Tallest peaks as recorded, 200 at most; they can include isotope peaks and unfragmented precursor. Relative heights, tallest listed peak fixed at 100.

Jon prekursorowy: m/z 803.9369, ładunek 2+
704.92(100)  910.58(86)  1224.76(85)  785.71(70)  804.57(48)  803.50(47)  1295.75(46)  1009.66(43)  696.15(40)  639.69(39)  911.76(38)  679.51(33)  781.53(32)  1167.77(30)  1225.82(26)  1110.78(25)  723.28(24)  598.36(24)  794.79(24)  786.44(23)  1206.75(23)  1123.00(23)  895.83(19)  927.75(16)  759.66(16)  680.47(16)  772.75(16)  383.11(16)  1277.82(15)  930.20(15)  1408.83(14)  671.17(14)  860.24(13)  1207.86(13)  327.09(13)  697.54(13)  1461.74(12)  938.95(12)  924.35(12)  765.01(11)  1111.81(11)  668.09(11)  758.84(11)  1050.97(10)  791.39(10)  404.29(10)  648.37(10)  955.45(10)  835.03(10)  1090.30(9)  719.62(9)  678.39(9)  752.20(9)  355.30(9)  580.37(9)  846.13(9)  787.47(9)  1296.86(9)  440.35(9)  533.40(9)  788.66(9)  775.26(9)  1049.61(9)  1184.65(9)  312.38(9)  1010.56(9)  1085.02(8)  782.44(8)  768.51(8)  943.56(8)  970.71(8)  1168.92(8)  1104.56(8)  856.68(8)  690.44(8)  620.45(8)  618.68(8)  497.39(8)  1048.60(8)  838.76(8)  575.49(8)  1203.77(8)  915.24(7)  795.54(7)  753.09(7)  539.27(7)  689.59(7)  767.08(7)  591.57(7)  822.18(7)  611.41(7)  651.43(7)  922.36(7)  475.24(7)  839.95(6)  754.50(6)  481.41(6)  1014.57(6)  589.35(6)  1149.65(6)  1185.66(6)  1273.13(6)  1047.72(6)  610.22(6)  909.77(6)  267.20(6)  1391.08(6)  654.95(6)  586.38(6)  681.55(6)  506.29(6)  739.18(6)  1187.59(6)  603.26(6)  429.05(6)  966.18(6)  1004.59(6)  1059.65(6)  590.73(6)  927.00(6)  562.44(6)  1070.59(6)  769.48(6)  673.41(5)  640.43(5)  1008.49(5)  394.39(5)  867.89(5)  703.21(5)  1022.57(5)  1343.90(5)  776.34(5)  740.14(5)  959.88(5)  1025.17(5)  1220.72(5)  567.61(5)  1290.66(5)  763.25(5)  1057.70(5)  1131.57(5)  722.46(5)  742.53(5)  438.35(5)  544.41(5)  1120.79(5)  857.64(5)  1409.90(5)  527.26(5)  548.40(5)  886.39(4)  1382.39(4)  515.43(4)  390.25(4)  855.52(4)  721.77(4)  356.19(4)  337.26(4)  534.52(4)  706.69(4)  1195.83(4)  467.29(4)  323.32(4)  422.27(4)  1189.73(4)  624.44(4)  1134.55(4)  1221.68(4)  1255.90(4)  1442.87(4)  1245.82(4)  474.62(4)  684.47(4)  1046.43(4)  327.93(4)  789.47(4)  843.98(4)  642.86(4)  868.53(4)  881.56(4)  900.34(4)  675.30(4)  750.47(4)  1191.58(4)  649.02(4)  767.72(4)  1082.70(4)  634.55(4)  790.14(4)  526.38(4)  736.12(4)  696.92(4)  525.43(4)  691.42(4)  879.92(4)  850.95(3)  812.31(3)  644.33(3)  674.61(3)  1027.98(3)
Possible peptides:
- VVIAGGTVETFESAVK (confidence 99%)
Modified residues: none
Calculated mass: 1605.8614 Da
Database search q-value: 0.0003
Protein: Threonine dehydrogenase (SAMN02745229_01449, A0A1M5YFM8)
Residues: 239-254
Protein's organism: Butyrivibrio fibrisolvens
Observed mass: 1605.859 Da
Residues the ladder does not order: S13-K16
Annotation: 312.38 b3+; 355.30 a4+; 404.29 y4+; 440.35 b5+; 497.39 b6+; 515.43 y5-H2O+; 533.40 y5+; 534.52 y5+ iso1; 598.36 b7+; 679.51 b8-H2O+; 680.47 y6+; 681.55 y6+ iso1; 696.15 y14-H2O++; 697.54 b8+; 704.92 y14++; 781.53 y7+; 782.44 y7+ iso1; 910.58 y8+; 911.76 y8+ iso1; 927.75 b10+; 1009.66 y9+; 1010.56 y9+ iso1; 1110.78 y10+; 1111.81 y10+ iso1; 1167.77 y11+; 1168.92 y11+ iso1; 1203.77 b12+; 1206.75 y12-H2O+; 1207.86 y12-H2O+ iso1; 1224.76 y12+; 1225.82 y12+ iso1; 1295.75 y13+; 1296.86 y13+ iso1; 1343.90 b14-H2O+; 1408.83 y14+; 1409.90 y14+ iso1; 1442.87 b15-H2O+

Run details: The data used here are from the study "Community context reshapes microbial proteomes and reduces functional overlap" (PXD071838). The digesting enzyme was trypsin. Method used for fragmentation: CID. Fragment masses are of low resolution, good to about 0.5 m/z.